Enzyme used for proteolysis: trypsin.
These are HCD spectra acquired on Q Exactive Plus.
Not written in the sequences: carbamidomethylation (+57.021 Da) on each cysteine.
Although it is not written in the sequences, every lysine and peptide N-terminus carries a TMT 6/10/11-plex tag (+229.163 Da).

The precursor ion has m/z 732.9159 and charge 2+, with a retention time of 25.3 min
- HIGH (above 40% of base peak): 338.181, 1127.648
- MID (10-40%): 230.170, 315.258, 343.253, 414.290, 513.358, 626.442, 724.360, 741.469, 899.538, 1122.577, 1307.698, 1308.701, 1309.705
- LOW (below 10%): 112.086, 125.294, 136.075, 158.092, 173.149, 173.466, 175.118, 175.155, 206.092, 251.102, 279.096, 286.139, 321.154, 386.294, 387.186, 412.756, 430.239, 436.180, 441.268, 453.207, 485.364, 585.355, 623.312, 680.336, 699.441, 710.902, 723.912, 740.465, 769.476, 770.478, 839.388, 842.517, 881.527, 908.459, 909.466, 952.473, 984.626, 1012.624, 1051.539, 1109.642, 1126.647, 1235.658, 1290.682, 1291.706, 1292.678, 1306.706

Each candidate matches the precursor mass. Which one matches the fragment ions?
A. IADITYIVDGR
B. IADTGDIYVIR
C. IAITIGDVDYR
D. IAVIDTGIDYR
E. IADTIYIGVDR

D; IAVIDTGIDYR.

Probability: 0.99
Identified fragments: 112.086 (imm(R-NH3)); 136.075 (imm(Y)); 158.092 (y1-NH3); 175.118 (y1); 230.170 (tag ion); 251.102 (int(DY-CO)); 279.096 (int(DY)); 286.139 (int(GID)); 315.258 (a1); 321.154 (y2-NH3); 338.181 (y2); 343.253 (b1); 386.294 (a2); 387.186 (int(IDTG)); 414.290 (b2); 436.180 (y3-NH3); 453.207 (y3); 485.364 (a3); 513.358 (b3); 623.312 (y5); 626.442 (b4); 723.912 (precursor-H2O++); 724.360 (y6); 741.469 (b5); 839.388 (y7); 842.517 (b6); 881.527 (b7-H2O); 899.538 (b7); 952.473 (y8); 984.626 (a8); 1012.624 (b8); 1051.539 (y9); 1109.642 (b9-H2O); 1122.577 (y10); 1127.648 (b9)